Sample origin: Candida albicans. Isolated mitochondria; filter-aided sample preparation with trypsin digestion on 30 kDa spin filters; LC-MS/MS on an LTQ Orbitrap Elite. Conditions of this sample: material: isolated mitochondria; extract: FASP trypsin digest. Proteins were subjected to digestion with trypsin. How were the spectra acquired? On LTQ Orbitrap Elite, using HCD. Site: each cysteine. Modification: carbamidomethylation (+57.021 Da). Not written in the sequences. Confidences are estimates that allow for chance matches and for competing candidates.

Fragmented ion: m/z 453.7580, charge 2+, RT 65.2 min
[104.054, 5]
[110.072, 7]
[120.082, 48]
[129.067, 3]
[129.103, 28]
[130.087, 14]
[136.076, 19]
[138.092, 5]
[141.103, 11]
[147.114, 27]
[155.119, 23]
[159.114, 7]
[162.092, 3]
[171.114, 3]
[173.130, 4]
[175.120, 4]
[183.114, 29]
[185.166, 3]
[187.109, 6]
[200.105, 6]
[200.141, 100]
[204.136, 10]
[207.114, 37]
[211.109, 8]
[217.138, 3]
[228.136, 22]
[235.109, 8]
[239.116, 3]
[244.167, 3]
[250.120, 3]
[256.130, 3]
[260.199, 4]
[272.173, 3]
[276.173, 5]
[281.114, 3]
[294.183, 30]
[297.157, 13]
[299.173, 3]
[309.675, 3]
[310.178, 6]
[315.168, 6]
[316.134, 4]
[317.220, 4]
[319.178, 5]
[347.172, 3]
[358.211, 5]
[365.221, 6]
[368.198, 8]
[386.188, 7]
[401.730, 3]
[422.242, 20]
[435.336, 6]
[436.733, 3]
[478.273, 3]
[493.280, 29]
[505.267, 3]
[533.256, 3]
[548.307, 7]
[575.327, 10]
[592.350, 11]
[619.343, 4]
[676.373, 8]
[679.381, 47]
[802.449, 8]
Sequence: NLSVAGAFK, 0.99
Modifications: none
Elemental formula: C41H67N11O12
Mass error: +4.8 ppm
Bond coverage: 7 of 8
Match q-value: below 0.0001
Taxon: Candida albicans
Observed mass: 905.501 Da
Order not fixed by the main ion series: N1-L2
Annotation:
[104.054, 5] [?]
[110.072, 7] [?]
[120.082, 48] [imm. F]
[129.067, 3] [int(AG)]
[129.103, 28] [y1-H2O]
[130.087, 14] [y1-NH3]
[136.076, 19] [?]
[138.092, 5] [?]
[141.103, 11] [?]
[147.114, 27] [y1]
[155.119, 23] [?]
[159.114, 7] [int(SV-CO)]
[162.092, 3] [?]
[171.114, 3] [int(VA)]
[173.130, 4] [?]
[175.120, 4] [?]
[183.114, 29] [?]
[185.166, 3] [?]
[187.109, 6] [int(SV)]
[200.105, 6] [int(AGA)]
[200.141, 100] [a2]
[204.136, 10] [?]
[207.114, 37] [?]
[211.109, 8] [b2-NH3]
[217.138, 3] [?]
[228.136, 22] [b2]
[235.109, 8] [?]
[239.116, 3] [?]
[244.167, 3] [?]
[250.120, 3] [?]
[256.130, 3] [?]
[260.199, 4] [?]
[272.173, 3] [?]
[276.173, 5] [y2-H2O]
[281.114, 3] [?]
[294.183, 30] [y2]
[297.157, 13] [b3-H2O]
[299.173, 3] [int(VAGA)]
[309.675, 3] [?]
[310.178, 6] [?]
[315.168, 6] [b3]
[316.134, 4] [?]
[317.220, 4] [?]
[319.178, 5] [?]
[347.172, 3] [int(AGAF)]
[358.211, 5] [?]
[365.221, 6] [y3]
[368.198, 8] [?]
[386.188, 7] [?]
[401.730, 3] [?]
[422.242, 20] [y4]
[435.336, 6] [?]
[436.733, 3] [?]
[478.273, 3] [?]
[493.280, 29] [y5]
[505.267, 3] [?]
[533.256, 3] [?]
[548.307, 7] [?]
[575.327, 10] [y6-NH3]
[592.350, 11] [y6]
[619.343, 4] [?]
[676.373, 8] [?]
[679.381, 47] [y7]
[802.449, 8] [?]